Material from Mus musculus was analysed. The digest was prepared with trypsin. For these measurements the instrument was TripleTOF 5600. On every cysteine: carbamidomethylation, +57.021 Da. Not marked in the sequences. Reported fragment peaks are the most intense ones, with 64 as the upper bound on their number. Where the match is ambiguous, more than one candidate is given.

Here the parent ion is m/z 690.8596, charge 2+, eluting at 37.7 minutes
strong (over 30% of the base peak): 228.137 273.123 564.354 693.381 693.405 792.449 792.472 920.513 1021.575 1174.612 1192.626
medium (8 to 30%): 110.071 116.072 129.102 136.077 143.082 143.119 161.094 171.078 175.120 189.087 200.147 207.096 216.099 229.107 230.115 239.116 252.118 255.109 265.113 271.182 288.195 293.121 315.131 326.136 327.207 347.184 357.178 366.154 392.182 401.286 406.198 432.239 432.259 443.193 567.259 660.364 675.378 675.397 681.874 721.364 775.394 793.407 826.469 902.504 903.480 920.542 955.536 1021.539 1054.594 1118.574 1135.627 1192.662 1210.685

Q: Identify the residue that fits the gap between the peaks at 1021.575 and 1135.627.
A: That is a gap of 114.052, so it matches asparagine (N) (residue mass 114.043).

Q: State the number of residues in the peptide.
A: It contains 12 residues.

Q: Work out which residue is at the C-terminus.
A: Arginine, written R.

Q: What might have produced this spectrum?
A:
1. STGNTQVEYIIR (confidence 99%)

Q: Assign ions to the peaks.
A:
693.38	y5
564.35	y4
792.47	y6
920.51	y7
228.14	int. QV
1021.58	y8
1174.61	y10-H2O
1192.63	y10
675.38	y5-H2O
175.12	y1
216.10	int. NT
903.48	y7-NH3
392.18	int. VEY
1135.63	y9
401.29	y3
136.08	imm. Y
443.19	b5-H2O
189.09	b2
230.12	int. TQ
406.20	int. EYI
171.08	b2-H2O
161.09	a2
357.18	int. QVE
1118.57	y9-NH3
902.50	y7-H2O

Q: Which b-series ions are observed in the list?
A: b2.